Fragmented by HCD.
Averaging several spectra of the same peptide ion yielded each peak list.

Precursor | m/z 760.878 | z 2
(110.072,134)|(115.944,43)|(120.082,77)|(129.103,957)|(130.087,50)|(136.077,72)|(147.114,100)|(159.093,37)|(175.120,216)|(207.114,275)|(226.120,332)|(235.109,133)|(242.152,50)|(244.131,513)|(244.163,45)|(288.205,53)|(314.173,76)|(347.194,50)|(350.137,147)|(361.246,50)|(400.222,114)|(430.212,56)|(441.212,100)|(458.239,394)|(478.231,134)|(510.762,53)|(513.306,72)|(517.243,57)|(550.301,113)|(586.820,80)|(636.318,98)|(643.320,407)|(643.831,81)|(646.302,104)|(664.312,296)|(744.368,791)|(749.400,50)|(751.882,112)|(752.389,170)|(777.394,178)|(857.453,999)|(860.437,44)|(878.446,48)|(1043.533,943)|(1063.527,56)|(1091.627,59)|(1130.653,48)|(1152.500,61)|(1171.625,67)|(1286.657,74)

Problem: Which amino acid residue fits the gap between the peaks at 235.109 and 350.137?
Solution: Observed 115.028, residue mass 115.027, matched to aspartate (D).

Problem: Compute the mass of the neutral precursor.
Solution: Subtract 1.00728 from the m/z and multiply the result by 2: 1519.741 Da.

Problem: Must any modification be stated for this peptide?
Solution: The answer is no.

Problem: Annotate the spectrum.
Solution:
ion	m/z
y1 +R	175.12
y4 +PGE	458.24
y6 +GQ	643.32
y7 +T	744.37
y8 +L	857.45
y9 +W	1043.53
y10 +K	1171.63
y11 +D	1286.66
y11++	643.83
b2 +SF	235.11
b3 +D	350.14
b4 +K	478.23
b5 +W	664.31
b6 +L	777.39
b7 +T	878.45
b9 +GQ	1063.53
y4-NH3	441.21
b5-H2O	646.30
b7-H2O	860.44
a2	207.11
a5	636.32
a6	749.40
precursor-H2O++	751.88
internal QP	226.12
internal DK	244.13
internal LTGQ	400.22
internal DKW	430.21
immonium F	120.08
immonium W	159.09
precursor-H2O++ M+1	752.39

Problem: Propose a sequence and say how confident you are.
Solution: SFDKWLTGQPGER
Confidence: 0.99

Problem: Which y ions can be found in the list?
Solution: y1, y4, y6, y7, y8, y9, y10 and y11.

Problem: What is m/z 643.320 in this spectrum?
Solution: The peak at m/z 643.320 is y6: the last 6 residues (GQPGER), charge 1+.